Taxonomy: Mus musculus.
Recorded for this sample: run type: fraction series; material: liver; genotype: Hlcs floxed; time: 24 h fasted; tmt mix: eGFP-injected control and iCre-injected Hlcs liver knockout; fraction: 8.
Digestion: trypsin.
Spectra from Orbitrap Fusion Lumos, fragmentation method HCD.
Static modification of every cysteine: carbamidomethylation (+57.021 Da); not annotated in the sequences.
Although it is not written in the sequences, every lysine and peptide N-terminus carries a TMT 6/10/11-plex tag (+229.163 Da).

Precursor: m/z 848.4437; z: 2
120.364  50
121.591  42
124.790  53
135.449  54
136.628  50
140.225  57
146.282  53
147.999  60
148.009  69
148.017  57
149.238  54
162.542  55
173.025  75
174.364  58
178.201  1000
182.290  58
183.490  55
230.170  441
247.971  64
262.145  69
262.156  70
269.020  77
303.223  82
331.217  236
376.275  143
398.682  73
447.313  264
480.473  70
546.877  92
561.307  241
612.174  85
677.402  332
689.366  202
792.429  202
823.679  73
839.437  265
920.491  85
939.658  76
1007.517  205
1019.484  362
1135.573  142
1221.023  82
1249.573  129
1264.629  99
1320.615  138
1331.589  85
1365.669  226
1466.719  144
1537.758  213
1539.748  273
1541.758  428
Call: TTEQSQDTEAK
Conf.: confident, 99%
Lower-ranked matches: -
PTMs: only the fixed ones | Precursor error: -0.0 ppm | Matched intensity: 49% | Backbone bonds with an ion: 9 of 10 | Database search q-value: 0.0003 | Protein: Ras and Rab interactor 3 (Rin3, P59729) | Protein positions: 430-440 | Species: Mus musculus
Labelled peaks:
120.364  50 = ?
121.591  42 = ?
124.790  53 = ?
135.449  54 = ?
136.628  50 = ?
140.225  57 = ?
146.282  53 = ?
147.999  60 = ?
148.009  69 = ?
148.017  57 = ?
149.238  54 = ?
162.542  55 = ?
173.025  75 = ?
174.364  58 = ?
178.201  1000 = ?
182.290  58 = ?
183.490  55 = ?
230.170  441 = tag ion
247.971  64 = ?
262.145  69 = ?
262.156  70 = ?
269.020  77 = ?
303.223  82 = a1
331.217  236 = b1
376.275  143 = y1
398.682  73 = ?
447.313  264 = y2
480.473  70 = ?
546.877  92 = ?
561.307  241 = b3
612.174  85 = ?
677.402  332 = y4
689.366  202 = b4
792.429  202 = y5
823.679  73 = ?
839.437  265 = parent-H2O²⁺
920.491  85 = y6
939.658  76 = ?
1007.517  205 = y7
1019.484  362 = b7
1135.573  142 = y8
1221.023  82 = ?
1249.573  129 = b9
1264.629  99 = y9
1320.615  138 = b10
1331.589  85 = ?
1365.669  226 = y10
1466.719  144 = ?
1537.758  213 = ?
1539.748  273 = ?
1541.758  428 = ?